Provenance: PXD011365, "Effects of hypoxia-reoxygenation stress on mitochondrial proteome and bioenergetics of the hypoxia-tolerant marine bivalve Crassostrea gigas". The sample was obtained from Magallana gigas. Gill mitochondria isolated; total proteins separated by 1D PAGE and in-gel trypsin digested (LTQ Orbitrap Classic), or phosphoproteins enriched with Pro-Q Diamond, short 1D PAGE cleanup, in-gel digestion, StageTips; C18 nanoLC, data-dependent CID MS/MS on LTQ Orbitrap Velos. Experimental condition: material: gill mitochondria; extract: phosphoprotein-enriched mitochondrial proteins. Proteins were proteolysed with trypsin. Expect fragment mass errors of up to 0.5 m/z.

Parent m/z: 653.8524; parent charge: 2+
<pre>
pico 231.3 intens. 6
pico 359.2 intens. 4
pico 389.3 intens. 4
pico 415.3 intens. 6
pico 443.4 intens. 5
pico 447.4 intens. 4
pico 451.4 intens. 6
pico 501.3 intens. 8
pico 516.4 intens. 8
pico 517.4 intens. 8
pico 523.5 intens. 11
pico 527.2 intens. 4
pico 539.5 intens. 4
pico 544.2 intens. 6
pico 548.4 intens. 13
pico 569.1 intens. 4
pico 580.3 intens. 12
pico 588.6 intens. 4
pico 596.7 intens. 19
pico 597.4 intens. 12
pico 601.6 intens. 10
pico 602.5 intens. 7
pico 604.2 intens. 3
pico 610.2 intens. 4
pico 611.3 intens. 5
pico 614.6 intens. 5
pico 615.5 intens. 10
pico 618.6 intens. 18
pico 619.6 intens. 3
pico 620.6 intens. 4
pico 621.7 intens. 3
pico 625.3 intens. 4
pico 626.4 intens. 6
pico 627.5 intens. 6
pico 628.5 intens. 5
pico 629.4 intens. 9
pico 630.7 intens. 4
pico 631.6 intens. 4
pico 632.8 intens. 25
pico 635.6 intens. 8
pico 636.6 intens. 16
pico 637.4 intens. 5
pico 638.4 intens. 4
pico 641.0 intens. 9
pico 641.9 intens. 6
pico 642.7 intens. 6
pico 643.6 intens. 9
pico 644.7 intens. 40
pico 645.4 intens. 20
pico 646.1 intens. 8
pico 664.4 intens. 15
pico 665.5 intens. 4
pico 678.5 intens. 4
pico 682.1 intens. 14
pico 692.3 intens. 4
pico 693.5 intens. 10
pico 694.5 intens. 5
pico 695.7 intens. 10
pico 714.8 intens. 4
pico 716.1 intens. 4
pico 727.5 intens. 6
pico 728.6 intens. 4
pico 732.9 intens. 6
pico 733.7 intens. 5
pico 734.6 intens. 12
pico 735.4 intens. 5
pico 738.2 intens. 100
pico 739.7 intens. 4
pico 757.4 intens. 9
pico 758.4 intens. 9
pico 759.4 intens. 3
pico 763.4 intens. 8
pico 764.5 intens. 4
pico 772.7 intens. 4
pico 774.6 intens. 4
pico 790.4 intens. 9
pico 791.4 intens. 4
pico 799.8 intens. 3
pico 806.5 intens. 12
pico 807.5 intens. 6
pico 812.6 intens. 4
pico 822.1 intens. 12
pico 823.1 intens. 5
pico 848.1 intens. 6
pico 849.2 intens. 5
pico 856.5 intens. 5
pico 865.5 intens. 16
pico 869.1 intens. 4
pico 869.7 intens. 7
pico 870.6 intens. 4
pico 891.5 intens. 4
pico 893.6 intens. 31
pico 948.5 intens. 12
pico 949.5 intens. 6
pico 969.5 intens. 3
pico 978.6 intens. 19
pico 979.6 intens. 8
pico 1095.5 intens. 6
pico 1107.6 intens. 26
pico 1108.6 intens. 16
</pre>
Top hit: AKEGDLLEIYR
Assignment confidence: firm
Other possibilities: -
Modifications: none
Elemental formula: C58H95N15O19
Calculated monoisotopic mass: 1305.6929 Da
Bond coverage: 8 of 10
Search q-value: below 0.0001
Residues whose order the peaks leave open: G4-D5, Y10-R11
Fragment matches:
y3: 451.4
b5: 501.3
y4: 580.3
b6-NH3: 597.4
y10²⁺: 618.6
p-H2O²⁺: 644.7
y5: 693.5
y5 isotope: 694.5
b7: 727.5
y6: 806.5
y6 isotope: 807.5
b8: 856.5
b9: 969.5
y8: 978.6
y8 isotope: 979.6
y9: 1107.6
y9 isotope: 1108.6